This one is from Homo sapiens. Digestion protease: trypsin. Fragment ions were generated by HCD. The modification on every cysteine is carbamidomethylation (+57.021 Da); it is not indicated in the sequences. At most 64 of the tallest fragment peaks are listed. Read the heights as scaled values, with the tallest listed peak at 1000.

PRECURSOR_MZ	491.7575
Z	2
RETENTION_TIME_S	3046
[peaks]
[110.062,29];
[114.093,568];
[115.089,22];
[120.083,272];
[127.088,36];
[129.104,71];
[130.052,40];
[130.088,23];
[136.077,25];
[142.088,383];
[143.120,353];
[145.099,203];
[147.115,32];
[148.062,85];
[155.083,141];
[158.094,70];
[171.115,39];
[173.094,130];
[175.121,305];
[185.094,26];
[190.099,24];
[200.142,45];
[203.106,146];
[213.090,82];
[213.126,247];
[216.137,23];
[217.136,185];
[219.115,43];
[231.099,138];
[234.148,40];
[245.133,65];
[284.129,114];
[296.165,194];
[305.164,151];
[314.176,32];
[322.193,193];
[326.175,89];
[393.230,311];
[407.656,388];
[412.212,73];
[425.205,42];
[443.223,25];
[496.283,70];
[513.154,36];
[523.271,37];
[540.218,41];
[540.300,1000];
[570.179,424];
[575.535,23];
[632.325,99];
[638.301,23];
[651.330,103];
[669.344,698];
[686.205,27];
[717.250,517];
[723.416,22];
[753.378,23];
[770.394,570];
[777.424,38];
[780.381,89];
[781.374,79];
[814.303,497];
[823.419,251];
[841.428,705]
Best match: [Acetyl]-VATEFAFR, firm, 99%
Formula: C46H67N11O13
Calculated monoisotopic mass: 981.4920 Da
Protein match: Tektin-2 (TEKT2, Q9UIF3)
Protein positions: 259-266
Neutral mass: 981.500 Da
Order taken from the database: none
Peak labels:
mz,ion
540.300,y4
841.428,y7
669.344,y5
770.394,y6
114.093,a1
142.088,b1
393.230,y3
175.121,y1
120.083,imm. F
823.419,y7-H2O
213.126,b2
145.099,int(AT-CO)
296.165,b3-H2O
322.193,y2
305.164,y2-NH3
203.106,int(TE-CO)
155.083,int(AT-H2O)
231.099,int(TE)
173.094,int(AT)
651.330,y5-H2O
213.090,int(TE-H2O)
412.212,y7-H2O²⁺
158.094,y1-NH3
219.115,int(FA)
425.205,b4-H2O
523.271,y4-NH3
314.176,b3
443.223,b4